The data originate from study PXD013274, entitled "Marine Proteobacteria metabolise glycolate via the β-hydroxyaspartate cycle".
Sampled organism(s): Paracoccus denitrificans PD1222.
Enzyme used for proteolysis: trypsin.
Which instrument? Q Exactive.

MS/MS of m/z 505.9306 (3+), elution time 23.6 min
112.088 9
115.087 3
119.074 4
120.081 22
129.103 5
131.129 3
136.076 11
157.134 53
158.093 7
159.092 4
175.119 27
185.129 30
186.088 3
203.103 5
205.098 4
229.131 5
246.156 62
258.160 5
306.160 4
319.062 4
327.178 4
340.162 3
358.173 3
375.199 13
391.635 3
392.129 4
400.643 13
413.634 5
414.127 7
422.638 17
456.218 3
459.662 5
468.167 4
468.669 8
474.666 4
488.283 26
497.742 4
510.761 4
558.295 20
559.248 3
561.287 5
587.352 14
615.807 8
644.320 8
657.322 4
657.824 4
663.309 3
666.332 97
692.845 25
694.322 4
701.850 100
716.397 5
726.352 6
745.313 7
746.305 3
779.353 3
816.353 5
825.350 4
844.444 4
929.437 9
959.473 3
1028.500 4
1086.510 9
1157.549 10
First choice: IATDRDQEVIEAR, almost certain
Mods: none | Molecular formula: C62H106N20O24 | Mass error: +0.7 ppm | Share of listed intensity explained: 70% | Bonds covered: 11 of 12 | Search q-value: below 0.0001 | Protein match: DNA-directed RNA polymerase subunit beta' (rpoC, A1B017) | Measured neutral mass: 1514.770 Da | Stretches of unproven order: D6-Q7
Interpreted peaks:
* 175.12 = y1+
* 246.16 = y2+
* 375.20 = y3+
* 488.28 = y4+
* 587.35 = y5+
* 716.40 = y6+
* 959.47 = y8+
* 558.30 = y9++
* 615.81 = y10++
* 666.33 = y11++
* 701.85 = y12++
* 185.13 = b2+
* 929.44 = b8+
* 1028.50 = b9+
* 158.09 = y1-NH3+
* 229.13 = y2-NH3+
* 358.17 = y3-NH3+
* 657.32 = y11-H2O++
* 657.82 = y11-NH3++
* 692.85 = y12-H2O++
* 456.22 = b8-H2O++
* 157.13 = a2+
* 112.09 = imm R-NH3